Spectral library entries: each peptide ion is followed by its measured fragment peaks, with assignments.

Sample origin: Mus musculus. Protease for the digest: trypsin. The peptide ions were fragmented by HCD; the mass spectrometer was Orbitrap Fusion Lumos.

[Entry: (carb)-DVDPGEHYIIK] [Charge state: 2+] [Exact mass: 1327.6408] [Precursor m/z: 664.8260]
          mz    rel. int.   assignment
--------------------------------------
     120.080         0.02
     129.102         0.09       y1-H2O
     130.087         0.06       y1-NH3
     131.044         0.04           a1
     136.075         0.05        Imm-Y
     147.113         0.15           y1
     155.081         0.03  internal PG
     159.040         0.09           b1
     178.260         0.05
     183.075         0.04
     187.108         0.10 internal VD-CO
     200.103         0.07
     212.102         0.02
     213.086         0.03  internal DP
     215.103         0.16  internal VD
     230.112         0.03           a2
     241.080         0.02
     242.186         0.02       y2-H2O
     258.108         0.18           b2
     260.197         0.11           y2
     284.123         0.03 internal PGE
     330.129         0.09
     373.135         0.04           b3
     373.282         0.03           y3
     388.254         0.03
     421.182         0.04 internal PGEH
     430.236         0.03         y7++
     469.756         0.04     y8-H2O++
     478.763         1.00         y8++
     479.344         0.02
     487.324         0.03
     527.286         0.03
     536.270         0.08         y9++
     536.362         0.04
     556.253         0.03
     584.246         0.10 internal PGEHY
     585.810         0.04        y10++
     643.321         0.05
     648.342         0.02
     656.318         0.03      p-NH3++
     669.338         0.03
     673.405         0.10           y5
     697.330         0.21 internal PGEHYI
     699.279         0.03
     712.396         0.03
     744.440         0.04
     793.308         0.02           b7
     802.448         0.03           y6
     810.414         0.17
     812.361         0.04
     833.426         0.03
     859.467         0.12           y7
     872.497         0.03
     875.429         0.02
     919.522         0.02
     925.440         0.02
     928.516         0.02
     938.510         0.03       y8-H2O
     956.523         0.67           y8
     961.491         0.02
    1001.550         0.04
    1069.464         0.04           b9
    1071.544         0.15           y9
    1130.583         0.09
Probability correct: 0.85